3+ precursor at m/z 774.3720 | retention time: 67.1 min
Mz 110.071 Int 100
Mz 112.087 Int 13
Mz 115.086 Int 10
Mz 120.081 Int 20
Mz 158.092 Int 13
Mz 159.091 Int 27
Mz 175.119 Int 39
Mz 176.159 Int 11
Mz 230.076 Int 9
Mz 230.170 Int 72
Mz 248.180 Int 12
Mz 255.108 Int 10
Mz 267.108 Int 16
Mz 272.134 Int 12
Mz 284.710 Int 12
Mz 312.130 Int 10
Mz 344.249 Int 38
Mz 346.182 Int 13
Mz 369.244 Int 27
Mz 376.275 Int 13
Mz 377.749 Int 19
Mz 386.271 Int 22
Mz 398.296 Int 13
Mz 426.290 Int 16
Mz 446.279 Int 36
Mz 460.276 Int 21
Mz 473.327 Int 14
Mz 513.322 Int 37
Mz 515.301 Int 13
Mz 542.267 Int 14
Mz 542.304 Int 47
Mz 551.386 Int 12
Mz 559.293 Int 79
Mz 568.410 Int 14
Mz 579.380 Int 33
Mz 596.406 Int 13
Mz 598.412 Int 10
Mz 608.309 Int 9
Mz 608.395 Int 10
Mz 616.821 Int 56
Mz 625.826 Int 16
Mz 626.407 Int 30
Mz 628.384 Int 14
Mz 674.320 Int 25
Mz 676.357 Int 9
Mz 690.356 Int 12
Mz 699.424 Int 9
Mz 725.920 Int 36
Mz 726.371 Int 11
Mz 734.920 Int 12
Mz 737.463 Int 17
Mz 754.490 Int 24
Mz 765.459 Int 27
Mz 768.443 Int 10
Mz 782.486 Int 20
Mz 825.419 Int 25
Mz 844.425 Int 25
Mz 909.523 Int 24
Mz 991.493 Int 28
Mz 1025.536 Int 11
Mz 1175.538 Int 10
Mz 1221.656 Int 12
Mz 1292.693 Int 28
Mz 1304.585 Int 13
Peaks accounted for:
m/z 110.071: imm H
m/z 112.087: imm R-NH3
m/z 120.081: imm F
m/z 158.092: y(1)-NH3
m/z 159.091: imm W
m/z 175.119: y(1)
m/z 230.076: int(DN)
m/z 230.170: tag ion
m/z 267.108: int(HE)
m/z 272.134: y(2)-NH3
m/z 346.182: y(3)
m/z 386.271: b(1)
m/z 460.276: b(5)²⁺
m/z 542.267: y(5)-NH3
m/z 559.293: y(5)
m/z 568.410: a(3)
m/z 579.380: b(3)-NH3
m/z 596.406: b(3)
m/z 616.821: b(8)-H3PO4²⁺
m/z 674.320: y(6)
m/z 690.356: b(9)-H3PO4²⁺
m/z 754.490: a(4)
m/z 765.459: b(4)-NH3
m/z 782.486: b(4)
m/z 844.425: y(8)
m/z 991.493: y(9)
m/z 1175.538: y(11)-H3PO4
m/z 1304.585: y(12)-H3PO4
Top hit: [+229.1629]-RPLWHES[+79.9663]DFAVDNVGNR
Posterior probability: 99%
Mods: a TMT 6/10/11-plex tag on the N-terminus and phosphorylation on S7
Molecular formula: C96[13C]4H151N29[15N]O32P
Precursor error: -0.5 ppm
Explained intensity: 55%
Cleavages seen: 10 of 16
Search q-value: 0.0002
Protein match: G patch domain-containing protein 2 (GPATCH2, Q9NW75)
Neutral mass: 2320.094 Da

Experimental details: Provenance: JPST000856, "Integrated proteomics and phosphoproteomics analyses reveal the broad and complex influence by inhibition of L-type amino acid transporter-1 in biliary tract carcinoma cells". The sample derives from Homo sapiens. Experimental condition: strain: KKU-100; material: biliary tract cancer cells; extract: IMAC phosphopeptide enrichment. Digestion protease: trypsin. Data were collected on Q Exactive.